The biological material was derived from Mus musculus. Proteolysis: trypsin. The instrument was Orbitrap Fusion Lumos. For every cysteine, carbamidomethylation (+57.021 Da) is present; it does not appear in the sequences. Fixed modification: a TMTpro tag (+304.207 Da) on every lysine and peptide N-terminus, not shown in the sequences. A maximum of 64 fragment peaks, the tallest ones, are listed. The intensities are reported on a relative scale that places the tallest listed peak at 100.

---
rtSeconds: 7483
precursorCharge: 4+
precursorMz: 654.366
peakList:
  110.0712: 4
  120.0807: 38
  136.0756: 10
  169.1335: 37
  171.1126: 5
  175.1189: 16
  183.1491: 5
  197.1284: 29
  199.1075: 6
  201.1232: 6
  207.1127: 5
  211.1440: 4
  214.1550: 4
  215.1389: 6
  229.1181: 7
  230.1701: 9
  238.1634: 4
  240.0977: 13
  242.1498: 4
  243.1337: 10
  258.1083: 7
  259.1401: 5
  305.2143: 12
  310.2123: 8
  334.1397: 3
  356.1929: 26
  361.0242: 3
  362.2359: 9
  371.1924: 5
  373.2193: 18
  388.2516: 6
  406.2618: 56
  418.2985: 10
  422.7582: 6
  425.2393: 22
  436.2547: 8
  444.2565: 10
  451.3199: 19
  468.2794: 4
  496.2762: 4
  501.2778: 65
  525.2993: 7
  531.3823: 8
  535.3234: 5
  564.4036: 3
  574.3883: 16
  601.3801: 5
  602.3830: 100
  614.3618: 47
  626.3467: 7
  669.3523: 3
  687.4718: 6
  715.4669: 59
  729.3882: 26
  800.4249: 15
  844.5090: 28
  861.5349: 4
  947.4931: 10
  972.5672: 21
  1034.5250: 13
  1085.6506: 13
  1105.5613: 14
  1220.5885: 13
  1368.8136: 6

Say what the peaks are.
y1 = 175.1189, y3 = 373.2193, y4 = 444.2565, y5 = 501.2778, y6 = 614.3618, y7 = 729.3882, y8 = 800.4249, y9 = 947.4931, y10 = 1034.5250, y11 = 1105.5613, y12 = 1220.5885, b1 = 406.2618, b3 = 602.3830, b4 = 715.4669, b5 = 844.5090, b6 = 972.5672, b7 = 1085.6506, y2-NH3 = 259.1401, y3-NH3 = 356.1929, a3 = 574.3883, a4 = 687.4718, int. PV-CO = 169.1335, int. LG = 171.1126, int. LP-CO = 183.1491, int. PV = 197.1284, int. PT = 199.1075, int. LD-CO = 201.1232, int. LP = 211.1440, int. QL-CO = 214.1550, int. LE-CO = 215.1389, int. LD = 229.1181, int. EQ-H2O = 240.0977, int. QL = 242.1498, int. LE = 243.1337, int. EQ = 258.1083, int. PVL = 310.2123, int. FAD = 334.1397, int. LEQ = 371.1924, int. PVLD = 425.2393, int. PVLDA = 496.2762, immonium F = 120.0807, cleaved tag = 305.2143

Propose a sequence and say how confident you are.
TPVLEQLPVLDASFADLGAPTR - 0.99

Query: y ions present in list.
y1, y3, y4, y5, y6, y7, y8, y9, y10, y11 and y12.

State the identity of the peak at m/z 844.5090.
That's b5 at m/z 844.5090, in other words the first 5 residues (TPVLE), charge 1+.

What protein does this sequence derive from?
Collagen alpha-2(XI) chain (Col11a2, Q64739), residues 1702 to 1723.

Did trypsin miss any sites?
Missed cleavages: none.